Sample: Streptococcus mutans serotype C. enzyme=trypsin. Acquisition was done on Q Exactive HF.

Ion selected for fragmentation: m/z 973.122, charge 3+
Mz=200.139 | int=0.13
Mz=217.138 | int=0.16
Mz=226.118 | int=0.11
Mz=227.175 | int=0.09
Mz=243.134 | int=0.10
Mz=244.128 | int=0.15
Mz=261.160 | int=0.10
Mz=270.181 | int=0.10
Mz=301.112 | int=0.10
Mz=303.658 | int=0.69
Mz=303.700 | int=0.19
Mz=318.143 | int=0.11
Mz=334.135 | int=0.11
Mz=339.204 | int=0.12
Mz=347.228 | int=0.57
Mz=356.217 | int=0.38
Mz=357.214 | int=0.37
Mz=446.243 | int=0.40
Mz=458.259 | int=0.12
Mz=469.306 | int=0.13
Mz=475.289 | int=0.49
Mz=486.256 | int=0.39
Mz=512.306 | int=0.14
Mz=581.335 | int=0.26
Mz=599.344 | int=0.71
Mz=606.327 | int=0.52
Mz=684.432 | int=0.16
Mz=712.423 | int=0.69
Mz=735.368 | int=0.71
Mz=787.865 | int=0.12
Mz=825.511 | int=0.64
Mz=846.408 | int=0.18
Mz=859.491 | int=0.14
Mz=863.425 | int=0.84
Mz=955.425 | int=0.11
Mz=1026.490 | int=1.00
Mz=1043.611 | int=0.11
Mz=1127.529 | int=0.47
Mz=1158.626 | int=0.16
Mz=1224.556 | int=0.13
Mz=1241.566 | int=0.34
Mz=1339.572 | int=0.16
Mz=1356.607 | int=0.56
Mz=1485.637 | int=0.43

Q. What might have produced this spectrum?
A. DKLEIILFADNC[+57.0215]EDNTYQEMQSIK
Conf.: 0.99
Could also be: none

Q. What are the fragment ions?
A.
y8+	1026.490
y7+	863.425
b5+	599.344
y6+	735.368
b6+	712.423
b7+	825.511
y3+	347.228
y11+	1356.607
y5+	606.327
y4+	475.289
y9+	1127.529
y12+	1485.637
b4+	486.256
int(LEI)	356.217
b3+	357.214
y10+	1241.566
b5-H2O+	581.335
y7-NH3+	846.408
b10+	1158.626
y11-NH3+	1339.572
a6+	684.432
b2+	244.128
y10-NH3+	1224.556
y4-NH3+	458.259
b3-H2O+	339.204
b2-H2O+	226.118
b9+	1043.611
int(LE)	243.134
int(ADN)	301.112
int(LF)	261.160
int(II)	227.175

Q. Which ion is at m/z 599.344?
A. That peak, m/z 599.344, is b5+: the first 5 residues (DKLEI), charge 1+.

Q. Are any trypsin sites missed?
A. 1 missed, following K2.

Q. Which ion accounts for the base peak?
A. m/z 1026.490 corresponds to y8+, i.e. the last 8 residues (YQEMQSIK), charge 1+.